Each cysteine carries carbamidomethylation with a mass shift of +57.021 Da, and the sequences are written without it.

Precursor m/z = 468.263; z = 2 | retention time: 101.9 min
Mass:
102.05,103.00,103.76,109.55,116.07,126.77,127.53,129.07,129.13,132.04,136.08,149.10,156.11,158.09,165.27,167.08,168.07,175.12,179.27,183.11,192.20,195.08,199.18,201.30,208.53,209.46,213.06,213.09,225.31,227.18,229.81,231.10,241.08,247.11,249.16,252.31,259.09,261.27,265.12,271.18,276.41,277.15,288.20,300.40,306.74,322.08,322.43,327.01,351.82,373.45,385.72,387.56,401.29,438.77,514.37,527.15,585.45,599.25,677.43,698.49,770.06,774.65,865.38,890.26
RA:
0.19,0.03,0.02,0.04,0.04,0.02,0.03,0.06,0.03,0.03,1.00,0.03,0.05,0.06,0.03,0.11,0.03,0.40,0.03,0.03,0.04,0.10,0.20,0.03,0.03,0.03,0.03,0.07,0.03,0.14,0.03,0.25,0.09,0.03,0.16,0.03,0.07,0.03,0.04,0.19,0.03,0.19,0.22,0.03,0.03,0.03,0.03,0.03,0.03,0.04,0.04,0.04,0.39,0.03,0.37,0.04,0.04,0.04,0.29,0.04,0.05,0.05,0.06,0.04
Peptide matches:
1. EEYLLIR, 95%
Modifications: none; Monoisotopic mass: 934.5124 Da; Share of listed intensity explained: 69%; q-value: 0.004; Protein's organism: Mytilus galloprovincialis; Neutral mass: 934.511 Da; Residues the ladder does not order: none
Peaks accounted for: y1 = 175.12, y2 = 288.20, y3 = 401.29, y4 = 514.37, y5 = 677.43, b2 = 259.09, y1-17 = 158.09, y2-17 = 271.18, b2-18 = 241.08, a1 = 102.05, a2 = 231.10, int(LL-28) = 199.18, int(LL) = 227.18, int(YL-28) = 249.16, int(YL) = 277.15, Y immonium = 136.08

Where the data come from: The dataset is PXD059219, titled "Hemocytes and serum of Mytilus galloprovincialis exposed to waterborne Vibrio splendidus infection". Sample: Mytilus galloprovincialis. The sample: run type: fraction series; material: hemocytes; tmt mix: 5 control and 5 Vibrio splendidus infected pools; fraction: high pH fraction 1. Digest: trypsin. For these measurements the instrument was LTQ Orbitrap Elite.